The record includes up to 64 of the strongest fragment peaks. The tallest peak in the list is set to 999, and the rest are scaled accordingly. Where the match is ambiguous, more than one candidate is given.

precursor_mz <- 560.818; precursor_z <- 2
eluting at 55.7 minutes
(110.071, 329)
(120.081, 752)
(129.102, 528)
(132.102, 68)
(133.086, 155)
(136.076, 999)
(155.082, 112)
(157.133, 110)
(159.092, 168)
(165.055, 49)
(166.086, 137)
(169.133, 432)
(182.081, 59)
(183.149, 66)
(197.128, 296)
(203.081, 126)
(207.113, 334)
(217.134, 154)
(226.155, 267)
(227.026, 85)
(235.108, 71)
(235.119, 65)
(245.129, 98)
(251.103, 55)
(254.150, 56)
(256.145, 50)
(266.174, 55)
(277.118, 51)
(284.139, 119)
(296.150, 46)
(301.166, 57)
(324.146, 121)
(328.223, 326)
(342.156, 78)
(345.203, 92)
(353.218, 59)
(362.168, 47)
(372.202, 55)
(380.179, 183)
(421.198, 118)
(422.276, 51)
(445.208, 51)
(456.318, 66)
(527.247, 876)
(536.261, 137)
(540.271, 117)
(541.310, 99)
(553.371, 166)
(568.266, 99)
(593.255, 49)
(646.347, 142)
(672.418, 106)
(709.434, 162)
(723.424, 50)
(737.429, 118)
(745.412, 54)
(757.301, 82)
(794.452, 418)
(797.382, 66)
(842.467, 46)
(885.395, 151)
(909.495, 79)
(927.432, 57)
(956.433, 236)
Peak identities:
imm. F: 120.081
imm. H: 110.071
y3: 328.223
imm. W: 159.092
y5: 553.371
a2: 217.134
internal PWHPK: 646.347
internal PWH: 421.198
a4: 540.271
b4: 568.266
b2: 245.129
y1: 132.102
y4: 456.318
internal PKPV: 422.276
Peptide: FPWHPKPVL (good)
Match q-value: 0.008
From protein: Nucleoredoxin (NXN, Q6DKJ4)
Position in protein: 305-313
Measured neutral mass: 1119.621 Da

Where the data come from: The sample was prepared from Homo sapiens. Conditions of this sample: material: lung tumor tissue; clinical group: non-small cell lung carcinoma; extract: MHC class I immunoprecipitation (W6/32), eluted peptides. Data were acquired on peptides that had not been treated with a protease. Measured on orbitrap.